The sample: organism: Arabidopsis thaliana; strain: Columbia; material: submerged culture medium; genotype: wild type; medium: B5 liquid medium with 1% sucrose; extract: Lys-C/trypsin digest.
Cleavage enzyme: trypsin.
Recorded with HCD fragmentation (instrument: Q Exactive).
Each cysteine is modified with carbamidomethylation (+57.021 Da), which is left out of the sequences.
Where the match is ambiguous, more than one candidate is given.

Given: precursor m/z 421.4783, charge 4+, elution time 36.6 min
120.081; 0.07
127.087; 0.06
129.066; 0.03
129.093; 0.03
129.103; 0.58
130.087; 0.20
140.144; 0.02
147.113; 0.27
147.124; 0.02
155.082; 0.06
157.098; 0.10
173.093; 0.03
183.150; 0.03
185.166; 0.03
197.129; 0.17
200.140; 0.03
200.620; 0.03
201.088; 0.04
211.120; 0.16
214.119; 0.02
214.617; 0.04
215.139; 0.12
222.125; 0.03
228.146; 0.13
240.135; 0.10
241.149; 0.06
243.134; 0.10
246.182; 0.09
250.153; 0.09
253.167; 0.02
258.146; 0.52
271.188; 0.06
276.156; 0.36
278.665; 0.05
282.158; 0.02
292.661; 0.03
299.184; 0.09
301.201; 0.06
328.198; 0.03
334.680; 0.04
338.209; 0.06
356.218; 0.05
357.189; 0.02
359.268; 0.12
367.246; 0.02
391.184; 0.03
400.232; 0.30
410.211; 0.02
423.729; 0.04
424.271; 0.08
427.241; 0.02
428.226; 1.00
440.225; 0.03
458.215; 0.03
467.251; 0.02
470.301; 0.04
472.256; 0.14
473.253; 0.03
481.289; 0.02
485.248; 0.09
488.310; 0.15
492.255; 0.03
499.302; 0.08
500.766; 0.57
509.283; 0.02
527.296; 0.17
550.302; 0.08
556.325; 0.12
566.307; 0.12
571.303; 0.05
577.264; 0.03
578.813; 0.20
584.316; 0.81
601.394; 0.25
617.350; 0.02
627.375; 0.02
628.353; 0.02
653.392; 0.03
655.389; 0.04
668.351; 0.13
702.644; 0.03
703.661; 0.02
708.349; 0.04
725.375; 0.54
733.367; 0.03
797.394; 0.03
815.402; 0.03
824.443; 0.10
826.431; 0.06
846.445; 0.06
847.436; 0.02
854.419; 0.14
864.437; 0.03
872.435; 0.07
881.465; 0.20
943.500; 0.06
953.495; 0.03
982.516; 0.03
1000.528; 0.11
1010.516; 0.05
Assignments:
- int(GP-CO), 127.087
- y_1-H2O, 129.103
- y_1-NH3, 130.087
- y_1, 147.113
- int(GP), 155.082
- int(VG), 157.098
- int(AE-CO), 173.093
- int(AE), 201.088
- b_2-NH3, 211.120
- int(GVG), 214.119
- b_4++, 214.617
- b_2, 228.146
- y_2-H2O, 258.146
- a_3, 271.188
- y_2, 276.156
- b_3-NH3, 282.158
- b_6++, 292.661
- b_3, 299.184
- int(RAE), 357.189
- int(PLR), 367.246
- y_3, 391.184
- a_4, 400.232
- b_4-H2O, 410.211
- y_6++, 423.729
- int(GPLR), 424.271
- b_4, 428.226
- int(RWD), 458.215
- y_7++, 472.256
- y_8-NH3++, 492.255
- a_5, 499.302
- y_8++, 500.766
- b_5-H2O, 509.283
- b_5, 527.296
- y_9++, 550.302
- a_6, 556.325
- b_6-H2O, 566.307
- int(LRWD), 571.303
- y_4, 577.264
- y_10++, 578.813
- b_6, 584.316
- int(PLRWD), 668.351
- y_5, 733.367
- int(PLRWDE), 797.394
- y_6, 846.445
- y_7, 943.500
- y_8-H2O, 982.516
- y_8, 1000.528
Call: ARAEVGVGPLRWDEK
Confidence: very high, 99%
PTMs: none
Formula: C74H119N23O22
Calculated monoisotopic mass: 1681.8900 Da
Precursor mass error: -3.5 ppm
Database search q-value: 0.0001
Observed mass: 1681.884 Da